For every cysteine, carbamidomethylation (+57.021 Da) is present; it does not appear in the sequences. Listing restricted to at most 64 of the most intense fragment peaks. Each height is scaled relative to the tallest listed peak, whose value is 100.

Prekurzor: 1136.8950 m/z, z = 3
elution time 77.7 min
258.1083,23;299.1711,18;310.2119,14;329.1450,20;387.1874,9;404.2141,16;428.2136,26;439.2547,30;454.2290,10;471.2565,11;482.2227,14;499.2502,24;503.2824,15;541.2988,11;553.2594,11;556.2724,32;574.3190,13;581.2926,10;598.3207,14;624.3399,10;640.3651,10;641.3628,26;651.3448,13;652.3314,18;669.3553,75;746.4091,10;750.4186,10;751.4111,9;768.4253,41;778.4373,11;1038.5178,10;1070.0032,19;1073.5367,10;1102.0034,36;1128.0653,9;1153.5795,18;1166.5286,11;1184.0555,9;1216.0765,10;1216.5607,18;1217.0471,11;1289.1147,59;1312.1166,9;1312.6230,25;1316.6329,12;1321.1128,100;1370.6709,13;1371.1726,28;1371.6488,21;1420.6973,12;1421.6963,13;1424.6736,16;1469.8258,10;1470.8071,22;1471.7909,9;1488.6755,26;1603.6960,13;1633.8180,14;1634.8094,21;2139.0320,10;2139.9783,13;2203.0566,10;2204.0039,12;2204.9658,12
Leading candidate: AVQEAGLVPIVEPEILM[+15.9949]DGDHNM[+15.9949]ATTAAVQEK
How sure: 99%
PTMs: oxidation on M17 and oxidation on M23; Explained intensity: 56%; Species: Ectocarpus siliculosus; Order taken from the database: A1-Q3, P9-V11, P13-M17, G19-D20, H21-T25, T26-A27, Q30-K32
Matched peaks: {"669.36": "b7", "768.43": "b8", "1102.00": "y20++", "556.27": "b6", "439.25": "int(PIVE)", "1371.17": "y25++ isotope", "428.21": "b4", "641.36": "a7", "1488.68": "y14", "1312.62": "y24-NH3++", "499.25": "b5", "258.11": "int(QE)", "329.15": "int(QEA)", "1070.00": "y20-CH4SO++", "299.17": "b3", "652.33": "b7-NH3", "404.21": "y3", "1424.67": "y14-CH4SO", "503.28": "y4", "310.21": "int(LVP)", "482.22": "b5-NH3", "651.34": "b7-H2O", "574.32": "y5", "1603.70": "y15", "1370.67": "y25++", "1316.63": "y12", "471.26": "a5", "1166.53": "y21++", "750.42": "b8-H2O", "746.41": "y7", "1312.12": "y24-H2O++", "387.19": "y3-NH3"}

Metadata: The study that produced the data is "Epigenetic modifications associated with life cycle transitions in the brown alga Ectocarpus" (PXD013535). The sample under study is from Ectocarpus siliculosus. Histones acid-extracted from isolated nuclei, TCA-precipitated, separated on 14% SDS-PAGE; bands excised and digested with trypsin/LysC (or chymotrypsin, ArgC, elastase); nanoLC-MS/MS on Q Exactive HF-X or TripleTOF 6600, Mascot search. Peptides were produced with trypsin as the protease. MS instrument: Q Exactive HF-X | fragmentation: HCD.